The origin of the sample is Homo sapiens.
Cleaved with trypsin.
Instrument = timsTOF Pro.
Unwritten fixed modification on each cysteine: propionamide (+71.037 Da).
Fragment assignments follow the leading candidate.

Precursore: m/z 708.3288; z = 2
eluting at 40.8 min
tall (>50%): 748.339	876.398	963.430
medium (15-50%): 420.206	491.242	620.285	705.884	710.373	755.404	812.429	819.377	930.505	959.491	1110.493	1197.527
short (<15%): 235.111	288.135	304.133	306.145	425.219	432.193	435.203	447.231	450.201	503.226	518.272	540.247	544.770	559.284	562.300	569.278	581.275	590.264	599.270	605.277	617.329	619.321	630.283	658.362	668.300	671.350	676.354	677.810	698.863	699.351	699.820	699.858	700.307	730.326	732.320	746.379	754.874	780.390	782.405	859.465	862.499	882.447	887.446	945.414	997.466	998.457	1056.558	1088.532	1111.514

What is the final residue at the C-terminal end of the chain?
Arginine, R.

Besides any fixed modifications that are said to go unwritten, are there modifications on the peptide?
None.

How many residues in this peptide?
Peptide length = 13 residues.

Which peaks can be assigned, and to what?
420.206  y3 +CAR
491.242  y4 +A
620.285  y5 +E
748.339  y6 +Q
819.377  y7 +A
876.398  y8 +G
963.430  y9 +S
1110.493  y10 +F
1197.527  y11 +S
599.270  y11 2+
306.145  b3 +AFS
540.247  b5 +FS
668.300  b7 +GA
730.326  y6-H2O
945.414  y9-H2O
590.264  y11-H2O 2+
288.135  b3-H2O
435.203  b4-H2O
699.820  precursor-NH3 2+

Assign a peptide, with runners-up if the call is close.
AFSFSGAQEACAR (prob. 99%)

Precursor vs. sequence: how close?
Error in ppm: +9.2 (calculated m/z 708.3223).

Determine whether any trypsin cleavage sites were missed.
No, none.